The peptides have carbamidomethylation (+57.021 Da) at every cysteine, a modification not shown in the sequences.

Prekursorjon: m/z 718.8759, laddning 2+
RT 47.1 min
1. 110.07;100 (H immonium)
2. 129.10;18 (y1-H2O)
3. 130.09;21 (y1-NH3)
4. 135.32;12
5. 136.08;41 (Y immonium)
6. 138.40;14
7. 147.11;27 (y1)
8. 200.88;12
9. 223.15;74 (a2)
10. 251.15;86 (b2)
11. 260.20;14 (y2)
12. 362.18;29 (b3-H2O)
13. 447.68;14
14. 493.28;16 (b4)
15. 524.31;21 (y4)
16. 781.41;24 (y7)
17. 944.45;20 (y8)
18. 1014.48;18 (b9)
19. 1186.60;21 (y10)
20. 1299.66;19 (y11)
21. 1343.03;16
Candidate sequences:
- HLELYGAETYIK [very strong]
Modifications: none | Calculated mass: 1435.7347 Da | Explained intensity: 89% | Cleavages seen: 8 of 11 | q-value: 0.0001 | Neutral mass: 1435.737 Da | Order taken from the database: E3-L4, G6-E8

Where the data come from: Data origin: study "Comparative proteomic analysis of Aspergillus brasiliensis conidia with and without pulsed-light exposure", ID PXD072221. Taxonomy: Aspergillus brasiliensis CBS 101740. Recorded for this sample: strain: CBS 101740; material: conidia; treatment: untreated control; dose: 0 J/cm2. Protease for the digest: trypsin. Data were collected on Q Exactive HF.